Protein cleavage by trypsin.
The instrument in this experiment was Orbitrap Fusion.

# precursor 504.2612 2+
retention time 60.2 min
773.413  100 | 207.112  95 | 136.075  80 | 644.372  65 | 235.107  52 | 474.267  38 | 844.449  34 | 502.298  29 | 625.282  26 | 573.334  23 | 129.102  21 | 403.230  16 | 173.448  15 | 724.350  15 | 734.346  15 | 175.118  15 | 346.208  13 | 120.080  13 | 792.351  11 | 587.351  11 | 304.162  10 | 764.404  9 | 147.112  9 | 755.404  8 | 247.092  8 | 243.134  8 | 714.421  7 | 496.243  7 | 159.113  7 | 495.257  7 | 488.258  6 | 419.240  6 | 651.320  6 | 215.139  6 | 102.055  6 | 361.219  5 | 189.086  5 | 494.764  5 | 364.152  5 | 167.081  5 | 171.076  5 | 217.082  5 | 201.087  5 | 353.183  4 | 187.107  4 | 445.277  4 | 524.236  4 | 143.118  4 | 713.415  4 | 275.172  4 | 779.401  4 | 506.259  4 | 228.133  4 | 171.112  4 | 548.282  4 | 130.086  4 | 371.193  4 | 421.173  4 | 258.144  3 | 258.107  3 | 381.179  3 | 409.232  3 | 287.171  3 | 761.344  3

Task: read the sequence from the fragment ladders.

For precursor m/z 504.2612 and charge 2+: neutral mass 1006.508 Da.

y fragments, read from the C-terminus, starting with one water and one proton (19.018):
y1 175.118: +156.100 = R
y2 304.162: +129.044 = E
y3 403.230: +99.068 = V
y4 474.267: +71.037 = A
y5 587.351: +113.084 = L/I
y6 644.372: +57.021 = G
y7 773.413: +129.041 = E
y8 844.449: +71.036 = A
Mass difference, last y ion to MH+: 163.07 = Y

We read the b series from the N-terminus, starting from a proton (1.007):
b2 235.107: +234.100 = perhaps A + Y, or F + S, or H + P (order unknown)
b3 364.152: +129.045 = E
b4 421.173: +57.021 = G

The spectrum matches YAEGLAVER, whose calculated mass is 1006.508 Da. The masses do not tell L from I, so that choice is not read from the ladders.

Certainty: almost certain, 99%
What each peak is:
imm E	102.055
imm Y	136.075
int GL-CO	143.118
int GL	171.112
y1+	175.118
int AE	201.087
a2+	207.112
b2+	235.107
int AEG	258.107
y2+	304.162
b3+	364.152
int AEGL	371.193
y3+	403.230
b4+	421.173
y4+	474.267
parent-H2O++	495.257
y5+	587.351
y6+	644.372
y7-H2O+	755.404
y7+	773.413
y8+	844.449